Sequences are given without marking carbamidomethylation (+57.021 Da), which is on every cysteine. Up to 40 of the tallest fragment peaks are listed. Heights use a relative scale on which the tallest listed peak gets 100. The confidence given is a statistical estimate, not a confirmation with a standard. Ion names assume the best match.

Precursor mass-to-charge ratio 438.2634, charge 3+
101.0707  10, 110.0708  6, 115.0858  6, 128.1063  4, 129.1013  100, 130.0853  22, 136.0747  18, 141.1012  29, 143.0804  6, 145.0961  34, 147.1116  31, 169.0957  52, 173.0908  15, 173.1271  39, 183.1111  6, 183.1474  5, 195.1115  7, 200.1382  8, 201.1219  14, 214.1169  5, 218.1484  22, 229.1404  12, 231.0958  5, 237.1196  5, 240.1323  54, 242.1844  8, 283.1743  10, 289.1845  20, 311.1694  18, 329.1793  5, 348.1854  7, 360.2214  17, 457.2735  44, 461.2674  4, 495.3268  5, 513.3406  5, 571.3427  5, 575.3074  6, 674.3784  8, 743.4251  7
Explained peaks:
| m/z | ion |
|---|---|
| 129.10 | y1-H2O |
| 240.13 | int PAA |
| 457.27 | y5 |
| 145.10 | y3²⁺ |
| 147.11 | y1 |
| 130.09 | y1-NH3 |
| 218.15 | y2 |
| 289.18 | y3 |
| 311.17 | int PAAA |
| 360.22 | y4 |
| 173.09 | b2 |
| 201.12 | y2-NH3 |
| 229.14 | y5²⁺ |
| 200.14 | y2-H2O |
| 743.43 | b7 |
| 495.33 | b5-H2O |
| 513.34 | b5 |
| 214.12 | int AAA |
Likeliest peptide: TAIKVTEIPAAAK - confident
PTMs: none | Bonds covered: 8 of 12 | Source protein: Large ribosomal subunit protein bL21 (rplU, Q9L1I0) | Neutral mass: 1311.768 Da

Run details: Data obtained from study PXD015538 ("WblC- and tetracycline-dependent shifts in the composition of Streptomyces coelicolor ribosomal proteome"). The analysed material came from Streptomyces coelicolor A3(2). Digestion was done with trypsin. Run on Q Exactive, fragmented with HCD.